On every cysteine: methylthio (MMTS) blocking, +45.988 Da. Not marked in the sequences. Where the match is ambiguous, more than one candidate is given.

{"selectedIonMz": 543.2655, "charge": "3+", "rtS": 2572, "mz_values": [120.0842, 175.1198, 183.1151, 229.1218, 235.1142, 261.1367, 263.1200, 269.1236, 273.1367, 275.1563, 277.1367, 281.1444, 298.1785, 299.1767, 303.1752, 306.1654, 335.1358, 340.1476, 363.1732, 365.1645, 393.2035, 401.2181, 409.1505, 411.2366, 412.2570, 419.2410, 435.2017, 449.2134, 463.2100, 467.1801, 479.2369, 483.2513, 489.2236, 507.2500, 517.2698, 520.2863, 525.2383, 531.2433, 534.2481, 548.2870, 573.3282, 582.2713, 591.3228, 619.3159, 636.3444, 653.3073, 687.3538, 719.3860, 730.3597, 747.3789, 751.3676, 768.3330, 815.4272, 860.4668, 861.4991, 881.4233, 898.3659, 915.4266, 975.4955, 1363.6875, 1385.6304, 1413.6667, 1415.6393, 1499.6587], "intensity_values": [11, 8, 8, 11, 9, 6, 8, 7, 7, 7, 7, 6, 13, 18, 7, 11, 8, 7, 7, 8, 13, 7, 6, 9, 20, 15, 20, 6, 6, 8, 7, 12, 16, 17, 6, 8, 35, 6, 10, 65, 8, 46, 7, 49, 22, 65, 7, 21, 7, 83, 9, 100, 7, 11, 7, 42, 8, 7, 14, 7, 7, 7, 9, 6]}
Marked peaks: 175.1198 -> y1 +R | 306.1654 -> y2 +M | 435.2017 -> y3 +E | 582.2713 -> y4 +F | 653.3073 -> y5 +A | 768.3330 -> y6 +D | 881.4233 -> y7 +L | 419.2410 -> b3 +RYV | 548.2870 -> b4 +E | 619.3159 -> b5 +A | 747.3789 -> b6 +Q | 860.4668 -> b7 +L | 975.4955 -> b8 +D | 730.3597 -> b6-NH3 | 479.2369 -> b8-H2O++ | 520.2863 -> a4 | 591.3228 -> a5 | 719.3860 -> a6
Best candidate: RYVEAQLDAFEMR - 0.99
Theoretical neutral mass: 1626.7824 Da; Precursor mass error: -4.8 ppm; Share of listed intensity explained: 57%; Bonds covered: 10 of 12; From protein: Glucan 1,3-beta-glucosidase I/II (EXG1, P23776); Protein's organism: Saccharomyces cerevisiae; Measured neutral mass: 1626.775 Da; Residues whose order the peaks leave open: R1-V3

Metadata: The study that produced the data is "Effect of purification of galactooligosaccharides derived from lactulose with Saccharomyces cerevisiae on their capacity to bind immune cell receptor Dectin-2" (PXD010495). The sample was obtained from Saccharomyces cerevisiae. The study asks why lactulose-derived oligosaccharides purified with Saccharomyces cerevisiae bind the immune receptor Dectin-2, while charcoal-purified oligosaccharides and commercial galactooligosaccharides do not. Shotgun proteomics was used to look for yeast-derived proteins carried over into the yeast-purified oligosaccharide preparation. A single run was deposited. Proteins were cut into peptides with trypsin. The mass spectrometer used for acquisition was TripleTOF 5600.